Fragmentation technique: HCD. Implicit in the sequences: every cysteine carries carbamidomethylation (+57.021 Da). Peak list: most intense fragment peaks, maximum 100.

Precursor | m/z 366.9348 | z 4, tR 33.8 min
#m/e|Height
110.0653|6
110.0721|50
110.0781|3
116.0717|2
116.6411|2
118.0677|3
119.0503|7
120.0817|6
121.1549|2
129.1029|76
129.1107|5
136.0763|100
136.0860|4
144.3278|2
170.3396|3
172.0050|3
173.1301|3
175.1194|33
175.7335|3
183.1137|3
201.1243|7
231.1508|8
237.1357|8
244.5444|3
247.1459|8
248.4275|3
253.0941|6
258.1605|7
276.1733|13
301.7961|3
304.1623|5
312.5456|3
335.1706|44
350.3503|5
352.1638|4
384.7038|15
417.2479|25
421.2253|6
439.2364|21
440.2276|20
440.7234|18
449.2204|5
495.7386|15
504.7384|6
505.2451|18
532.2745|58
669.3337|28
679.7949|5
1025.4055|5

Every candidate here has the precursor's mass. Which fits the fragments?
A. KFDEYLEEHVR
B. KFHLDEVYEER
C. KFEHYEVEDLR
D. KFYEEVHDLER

Result: D, KFYEEVHDLER. b and y ions matched: 4 for A, 3 for B, 3 for C and 9 for D.

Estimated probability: 0.99
Peak assignments: imm Y at 136.08; y4 at 532.27; imm H at 110.07; y5(2+) at 335.17; y1 at 175.12; y5 at 669.33; y3 at 417.25; b3 at 439.24; y6(2+) at 384.70; b2 at 276.17; int VH at 237.14; b2-H2O at 258.16; imm F at 120.08; y8-H2O(2+) at 504.74; b3-H2O at 421.23; int HD at 253.09; y2 at 304.16; int VHD at 352.16